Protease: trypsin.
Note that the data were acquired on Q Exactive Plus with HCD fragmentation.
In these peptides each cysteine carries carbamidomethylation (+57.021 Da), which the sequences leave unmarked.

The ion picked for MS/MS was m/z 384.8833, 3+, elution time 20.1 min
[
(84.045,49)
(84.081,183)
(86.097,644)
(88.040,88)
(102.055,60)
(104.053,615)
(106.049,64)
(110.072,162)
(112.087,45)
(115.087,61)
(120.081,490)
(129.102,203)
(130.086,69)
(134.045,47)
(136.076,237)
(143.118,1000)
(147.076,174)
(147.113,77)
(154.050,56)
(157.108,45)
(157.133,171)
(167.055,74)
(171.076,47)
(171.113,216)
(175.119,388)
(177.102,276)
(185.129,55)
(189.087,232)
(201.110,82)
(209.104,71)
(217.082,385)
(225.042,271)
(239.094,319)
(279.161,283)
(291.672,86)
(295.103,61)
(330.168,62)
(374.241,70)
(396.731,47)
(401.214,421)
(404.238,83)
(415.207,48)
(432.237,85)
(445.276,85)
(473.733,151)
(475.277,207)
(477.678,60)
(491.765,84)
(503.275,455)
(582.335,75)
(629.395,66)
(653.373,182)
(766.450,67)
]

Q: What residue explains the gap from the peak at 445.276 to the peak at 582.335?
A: The spacing of 137.059 matches histidine (H), whose residue mass is 137.059.

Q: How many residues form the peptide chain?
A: Peptide length = 12 residues.

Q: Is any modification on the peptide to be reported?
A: No, there is none to report.

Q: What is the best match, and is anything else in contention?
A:
1. AVSELAHAVGAK - 99%

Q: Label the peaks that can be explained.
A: 143.118: a2; 86.097: Imm-L/I; 171.113: b2; 129.102: y1-H2O; 84.081: Imm-K-NH3; 653.373: y7; 110.072: Imm-H; 291.672: y6 2+; 445.276: y5; 491.765: y10 2+; 147.113: y1; 582.335: y6; 374.241: y4; 130.086: y1-NH3; 766.450: y8; 330.168: internal SEL; 102.055: Imm-E; 84.045: Imm-E-H2O

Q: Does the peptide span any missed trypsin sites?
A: Zero missed sites.

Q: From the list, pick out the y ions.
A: y1, y4, y5, y6, y7, y8 and y10.

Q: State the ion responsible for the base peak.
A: That peak, m/z 143.118, is a2: the first 2 residues (AV), charge 1+, minus CO.